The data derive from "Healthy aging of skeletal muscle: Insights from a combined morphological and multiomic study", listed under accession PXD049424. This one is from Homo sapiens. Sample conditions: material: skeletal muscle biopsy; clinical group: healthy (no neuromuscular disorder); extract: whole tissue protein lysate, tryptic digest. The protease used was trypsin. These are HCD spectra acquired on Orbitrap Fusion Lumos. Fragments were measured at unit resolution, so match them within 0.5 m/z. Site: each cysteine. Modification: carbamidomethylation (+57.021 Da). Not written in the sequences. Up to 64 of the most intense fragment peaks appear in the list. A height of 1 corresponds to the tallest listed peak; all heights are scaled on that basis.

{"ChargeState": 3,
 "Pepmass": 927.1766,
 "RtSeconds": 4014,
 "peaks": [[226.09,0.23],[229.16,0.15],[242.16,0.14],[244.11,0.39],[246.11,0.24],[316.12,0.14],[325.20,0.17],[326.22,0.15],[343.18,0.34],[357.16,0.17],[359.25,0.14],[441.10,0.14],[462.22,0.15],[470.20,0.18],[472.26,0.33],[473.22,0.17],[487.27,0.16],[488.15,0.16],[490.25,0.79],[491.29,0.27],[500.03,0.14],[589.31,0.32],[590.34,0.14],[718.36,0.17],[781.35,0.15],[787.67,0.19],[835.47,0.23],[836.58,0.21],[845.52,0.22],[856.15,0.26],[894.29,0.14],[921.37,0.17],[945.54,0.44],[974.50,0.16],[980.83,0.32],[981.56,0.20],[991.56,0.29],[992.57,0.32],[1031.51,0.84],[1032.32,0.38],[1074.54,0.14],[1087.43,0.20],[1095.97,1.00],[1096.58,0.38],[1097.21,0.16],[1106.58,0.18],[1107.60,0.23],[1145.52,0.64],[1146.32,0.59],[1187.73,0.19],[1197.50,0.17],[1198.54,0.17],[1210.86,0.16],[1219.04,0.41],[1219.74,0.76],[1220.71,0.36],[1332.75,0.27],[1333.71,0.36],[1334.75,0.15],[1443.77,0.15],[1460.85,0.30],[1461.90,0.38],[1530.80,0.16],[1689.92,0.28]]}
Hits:
* VDKFVETASIDIQIIDRPGPPQ(+0.98)IVK, 50%
* VDKFVETASIDIQ(+0.98)IIDRPGPPQIVK, 40%
Localization is not certain.
Species: Homo sapiens
Peak assignments, assuming the first: 246.11 -> y2 | 359.25 -> y3 | 992.57 -> y9 | 1107.60 -> y10 | 1220.71 -> y11 | 1333.71 -> y12 | 1461.90 -> y13 | 1689.92 -> y15 | 945.54 -> y17++ | 980.83 -> y18++ | 1031.51 -> y19++ | 1095.97 -> y20++ | 1145.52 -> y21++ | 1219.04 -> y22++ | 856.15 -> y23+++ | 343.18 -> b3 | 490.25 -> b4 | 589.31 -> b5 | 718.36 -> b6 | 229.16 -> y2-NH3 | 470.20 -> y4-H2O | 974.50 -> y9-H2O | 1443.77 -> y13-H2O | 325.20 -> b3-H2O | 472.26 -> b4-H2O | 462.22 -> a4 | 845.52 -> y15++ or b23+++ | 894.29 -> y24+++ or b16++ | 921.37 -> parent-H2O+++ | 491.29 -> b4 isotope | 590.34 -> b5 isotope | 1334.75 -> y12 isotope